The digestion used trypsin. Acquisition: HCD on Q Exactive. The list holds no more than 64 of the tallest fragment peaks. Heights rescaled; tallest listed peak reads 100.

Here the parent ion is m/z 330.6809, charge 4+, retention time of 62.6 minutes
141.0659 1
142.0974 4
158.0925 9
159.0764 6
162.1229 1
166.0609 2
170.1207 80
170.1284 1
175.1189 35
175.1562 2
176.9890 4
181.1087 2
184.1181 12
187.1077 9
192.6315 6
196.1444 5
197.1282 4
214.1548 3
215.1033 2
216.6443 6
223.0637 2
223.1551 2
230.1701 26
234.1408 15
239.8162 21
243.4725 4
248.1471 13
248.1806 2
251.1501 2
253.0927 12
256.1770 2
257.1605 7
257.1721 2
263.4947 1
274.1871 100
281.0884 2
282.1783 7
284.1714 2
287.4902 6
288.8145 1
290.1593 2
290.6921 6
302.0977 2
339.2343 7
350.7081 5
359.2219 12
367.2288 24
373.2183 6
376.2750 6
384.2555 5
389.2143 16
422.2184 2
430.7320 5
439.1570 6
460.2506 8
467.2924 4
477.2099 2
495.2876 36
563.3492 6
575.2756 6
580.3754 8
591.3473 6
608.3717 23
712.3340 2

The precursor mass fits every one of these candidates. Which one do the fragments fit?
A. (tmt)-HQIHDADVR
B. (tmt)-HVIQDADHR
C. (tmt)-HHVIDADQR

(tmt)-HQIHDADVR, labeled A. Matched b and y fragment ions: 14 for A, 3 for B and 3 for C.

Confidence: 0.99
Peak annotations: 158.0925 y1-17, 175.1189 y1, 184.1181 b1^2, 187.1077 int. DV-28, 215.1033 int. DV, 223.1551 int. IH-28, 230.1701 tag ion, 248.1471 b2^2, 251.1501 int. IH, 253.0927 int. HD, 256.1770 y2-18, 257.1605 y2-17, 274.1871 y2, 287.4902 b5^3, 302.0977 int. DAD, 339.2343 a1, 367.2288 b1, 373.2183 b4^2, 389.2143 y3, 422.2184 b5-17^2, 430.7320 b5^2, 439.1570 int. HDAD, 460.2506 y4, 467.2924 a2, 495.2876 b2, 575.2756 y5, 580.3754 a3, 591.3473 b3-17, 608.3717 b3, 712.3340 y6